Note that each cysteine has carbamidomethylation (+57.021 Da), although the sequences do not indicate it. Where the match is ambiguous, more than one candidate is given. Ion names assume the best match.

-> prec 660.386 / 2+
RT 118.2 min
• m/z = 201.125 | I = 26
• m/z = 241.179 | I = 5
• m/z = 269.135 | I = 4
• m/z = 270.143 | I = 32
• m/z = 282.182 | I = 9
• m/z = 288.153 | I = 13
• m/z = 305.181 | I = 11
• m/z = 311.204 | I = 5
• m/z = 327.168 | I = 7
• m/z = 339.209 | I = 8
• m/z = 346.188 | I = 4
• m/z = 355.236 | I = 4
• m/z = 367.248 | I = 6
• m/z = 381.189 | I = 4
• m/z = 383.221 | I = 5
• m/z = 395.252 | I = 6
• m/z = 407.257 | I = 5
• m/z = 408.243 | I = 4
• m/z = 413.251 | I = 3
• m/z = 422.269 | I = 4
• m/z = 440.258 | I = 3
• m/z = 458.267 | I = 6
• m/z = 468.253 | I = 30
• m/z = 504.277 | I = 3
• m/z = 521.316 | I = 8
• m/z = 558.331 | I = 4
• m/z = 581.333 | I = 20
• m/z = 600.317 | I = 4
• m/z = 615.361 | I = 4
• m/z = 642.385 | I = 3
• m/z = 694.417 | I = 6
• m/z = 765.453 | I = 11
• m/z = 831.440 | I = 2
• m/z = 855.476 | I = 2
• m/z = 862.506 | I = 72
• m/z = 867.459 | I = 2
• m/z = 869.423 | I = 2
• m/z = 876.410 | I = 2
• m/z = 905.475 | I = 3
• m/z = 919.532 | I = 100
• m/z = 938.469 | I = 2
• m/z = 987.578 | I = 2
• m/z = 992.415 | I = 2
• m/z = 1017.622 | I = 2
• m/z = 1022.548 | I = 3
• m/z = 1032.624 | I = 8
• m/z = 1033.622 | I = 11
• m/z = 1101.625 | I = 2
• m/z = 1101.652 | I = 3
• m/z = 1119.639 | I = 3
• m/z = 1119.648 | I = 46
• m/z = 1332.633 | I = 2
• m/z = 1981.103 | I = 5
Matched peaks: 201.125 = b2+, 270.143 = b3-H2O+, 282.182 = internal PAL, 288.153 = b3+, 305.181 = y3+, 383.221 = y7++, 440.258 = b5-H2O+, 458.267 = b5+, 468.253 = y4+, 558.331 = internal PALIY, 581.333 = y5+, 694.417 = y6+, 765.453 = y7+, 862.506 = y8+, 919.532 = y9+, 1032.624 = y10+, 1101.625 = y11-H2O+, 1119.639 = y11+
Candidate sequences: {"SLSLGPALIYSAK": 0.99}
Modified residues: none
Calculated mass: 1318.7497 Da
Backbone bonds with an ion: 9 of 12

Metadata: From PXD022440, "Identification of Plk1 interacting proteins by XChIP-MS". This one is from Xenopus laevis. Formaldehyde cross-linked nuclei, sonication, immunoprecipitation with anti-Plk1 or pre-immune serum on protein A Sepharose, short SDS-PAGE, in-gel trypsin digestion; nanoRSLC C18 75 cm, 180 min gradient, TripleTOF 4600, DDA top 20 CID. Protein cleavage by trypsin. Spectra from TripleTOF 4600.